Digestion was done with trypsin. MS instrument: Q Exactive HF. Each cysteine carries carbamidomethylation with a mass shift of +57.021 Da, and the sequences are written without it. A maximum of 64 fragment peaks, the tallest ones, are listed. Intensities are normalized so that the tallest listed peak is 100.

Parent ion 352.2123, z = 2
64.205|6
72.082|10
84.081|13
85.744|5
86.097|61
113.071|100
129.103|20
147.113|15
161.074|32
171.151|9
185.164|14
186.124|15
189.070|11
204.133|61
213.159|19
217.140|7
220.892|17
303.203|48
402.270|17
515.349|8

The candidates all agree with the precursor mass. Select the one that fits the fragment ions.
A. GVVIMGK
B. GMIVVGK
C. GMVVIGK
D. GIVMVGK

Option B: GMIVVGK. In terms of matched b and y ions, the counts are 2 for A, 6 for B, 4 for C and 3 for D.

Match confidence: secure
Marked peaks:
m/z 86.097: Imm-L/I
m/z 204.133: y2+
m/z 303.203: y3+
m/z 161.074: a2+
m/z 129.103: y1-H2O+
m/z 213.159: internal IV
m/z 402.270: y4+
m/z 186.124: y2-H2O+
m/z 147.113: y1+
m/z 185.164: internal IV-CO
m/z 84.081: Imm-K-NH3
m/z 189.070: b2+
m/z 72.082: Imm-V
m/z 515.349: y5+